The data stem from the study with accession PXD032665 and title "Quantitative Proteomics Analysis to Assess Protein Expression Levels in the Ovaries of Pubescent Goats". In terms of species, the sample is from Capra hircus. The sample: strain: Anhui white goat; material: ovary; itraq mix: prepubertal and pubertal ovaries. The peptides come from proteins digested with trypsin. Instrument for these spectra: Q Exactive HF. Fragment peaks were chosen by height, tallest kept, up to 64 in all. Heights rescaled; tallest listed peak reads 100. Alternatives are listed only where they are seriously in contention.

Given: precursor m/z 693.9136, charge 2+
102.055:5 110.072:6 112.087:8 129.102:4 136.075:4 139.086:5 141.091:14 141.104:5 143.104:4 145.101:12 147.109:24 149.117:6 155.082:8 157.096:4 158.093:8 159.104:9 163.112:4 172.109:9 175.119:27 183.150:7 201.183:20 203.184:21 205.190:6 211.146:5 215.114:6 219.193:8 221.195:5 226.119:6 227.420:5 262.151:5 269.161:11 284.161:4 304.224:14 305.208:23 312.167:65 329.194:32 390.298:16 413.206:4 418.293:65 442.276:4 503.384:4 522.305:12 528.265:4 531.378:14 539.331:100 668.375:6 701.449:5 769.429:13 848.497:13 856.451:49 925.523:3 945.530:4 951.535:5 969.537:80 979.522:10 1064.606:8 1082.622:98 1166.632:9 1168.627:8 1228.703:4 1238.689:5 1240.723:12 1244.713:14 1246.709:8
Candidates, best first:
* (+304.21)-IISTEPLPGR	0.99
Modifications: an iTRAQ 8-plex tag on the N-terminus; Calculated mass: 1385.8185 Da; Mass error: -4.2 ppm; Intensity explained: 56%; Protein: La-related protein 7 (LARP7, A0A452EJW6); Stretches of unproven order: P8-G9
Peak annotations:
y5+ 539.331
y9+ 969.537
y3-NH3+ 312.167
b1+ 418.293
y8+ 856.451
y3+ 329.194
y1+ 175.119
a1+ 390.298
b2+ 531.378
b5+ 848.497
y7+ 769.429
y5-NH3+ 522.305
internal PG 155.082
immonium R-NH3 112.087
y1-NH3+ 158.093
internal PL-CO 183.150
y6+ 668.375
y2-NH3+ 215.114
b4-H2O+ 701.449
y9-H2O+ 951.535
internal PL 211.146
immonium E 102.055
a2+ 503.384
y4+ 442.276